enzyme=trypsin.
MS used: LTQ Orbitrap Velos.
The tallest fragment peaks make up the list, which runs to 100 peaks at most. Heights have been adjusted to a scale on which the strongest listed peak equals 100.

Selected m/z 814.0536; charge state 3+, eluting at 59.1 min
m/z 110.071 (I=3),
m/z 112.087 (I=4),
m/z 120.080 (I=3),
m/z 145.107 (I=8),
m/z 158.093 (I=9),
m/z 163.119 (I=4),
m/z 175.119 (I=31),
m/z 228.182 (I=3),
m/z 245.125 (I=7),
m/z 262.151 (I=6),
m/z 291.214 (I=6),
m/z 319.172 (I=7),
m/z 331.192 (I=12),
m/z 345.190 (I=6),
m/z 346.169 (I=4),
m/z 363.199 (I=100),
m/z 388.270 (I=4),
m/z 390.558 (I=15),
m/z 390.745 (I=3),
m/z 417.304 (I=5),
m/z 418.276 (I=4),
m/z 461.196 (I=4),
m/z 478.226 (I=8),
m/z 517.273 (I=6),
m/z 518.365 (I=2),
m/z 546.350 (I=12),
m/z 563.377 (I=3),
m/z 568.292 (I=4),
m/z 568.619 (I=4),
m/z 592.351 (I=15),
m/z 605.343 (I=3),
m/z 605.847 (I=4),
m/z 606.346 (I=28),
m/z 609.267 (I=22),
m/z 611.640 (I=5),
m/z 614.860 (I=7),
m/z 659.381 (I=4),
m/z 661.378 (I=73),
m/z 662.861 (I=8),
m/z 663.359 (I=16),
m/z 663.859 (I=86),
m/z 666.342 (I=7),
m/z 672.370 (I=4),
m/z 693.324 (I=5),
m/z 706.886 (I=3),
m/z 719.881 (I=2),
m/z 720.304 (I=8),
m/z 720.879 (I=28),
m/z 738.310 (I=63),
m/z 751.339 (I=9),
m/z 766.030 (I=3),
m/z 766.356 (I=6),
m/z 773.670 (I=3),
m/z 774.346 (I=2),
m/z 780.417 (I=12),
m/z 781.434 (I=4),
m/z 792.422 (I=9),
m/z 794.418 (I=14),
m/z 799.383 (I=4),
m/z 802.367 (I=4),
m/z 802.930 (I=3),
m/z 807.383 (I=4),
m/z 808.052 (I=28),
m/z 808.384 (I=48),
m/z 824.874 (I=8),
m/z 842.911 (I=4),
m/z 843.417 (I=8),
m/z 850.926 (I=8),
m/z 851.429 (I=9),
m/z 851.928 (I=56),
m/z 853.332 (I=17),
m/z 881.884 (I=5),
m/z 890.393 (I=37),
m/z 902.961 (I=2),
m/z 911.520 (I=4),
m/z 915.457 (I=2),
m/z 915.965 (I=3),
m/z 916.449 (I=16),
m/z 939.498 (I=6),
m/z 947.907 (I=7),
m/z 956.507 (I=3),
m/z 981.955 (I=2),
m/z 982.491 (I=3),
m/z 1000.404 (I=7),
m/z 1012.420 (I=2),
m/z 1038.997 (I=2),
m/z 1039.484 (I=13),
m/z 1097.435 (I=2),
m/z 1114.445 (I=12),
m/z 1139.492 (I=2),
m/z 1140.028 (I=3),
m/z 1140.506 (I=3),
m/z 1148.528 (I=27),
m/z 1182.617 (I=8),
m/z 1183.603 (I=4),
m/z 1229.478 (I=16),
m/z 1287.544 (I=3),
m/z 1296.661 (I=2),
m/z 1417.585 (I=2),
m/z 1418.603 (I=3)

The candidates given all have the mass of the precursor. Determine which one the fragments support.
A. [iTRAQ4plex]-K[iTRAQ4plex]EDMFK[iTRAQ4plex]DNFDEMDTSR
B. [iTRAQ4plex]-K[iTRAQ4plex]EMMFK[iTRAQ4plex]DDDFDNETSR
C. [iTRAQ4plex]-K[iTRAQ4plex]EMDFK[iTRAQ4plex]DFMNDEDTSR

Answer: A
Per candidate, the matched b and y ions number 27 for A, 8 for B and 19 for C.

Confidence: near certain, 99%
Labelled peaks: y3 363.20; b7(2+) 663.86; b3 661.38; y6 738.31; b10(2+) 851.93; p-NH3(3+) 808.38; y13(2+) 890.39; y1 175.12; p-H2O(3+) 808.05; b6(2+) 606.35; b8(2+) 720.88; y5 609.27; y7 853.33; y10 1229.48; b11(2+) 916.45; b9(2+) 794.42; b13(2+) 1039.48; b3(2+) 331.19; b2 546.35; y9 1114.45; y1-NH3 158.09; y11(2+) 751.34; b4 792.42; tag ion 145.11; y4 478.23; y12(2+) 824.87; y6-H2O 720.30; b10-NH3(2+) 843.42; int. DMFK[iTRAQ4plex] 666.34; y8 1000.40; y14(2+) 947.91; y2-NH3 245.13; y2 262.15; y3-H2O 345.19; y13-NH3(2+) 881.88; b1 417.30; y3-NH3 346.17; immonium R-NH3 112.09; y4-NH3 461.20; immonium F 120.08; y15(2+) 1012.42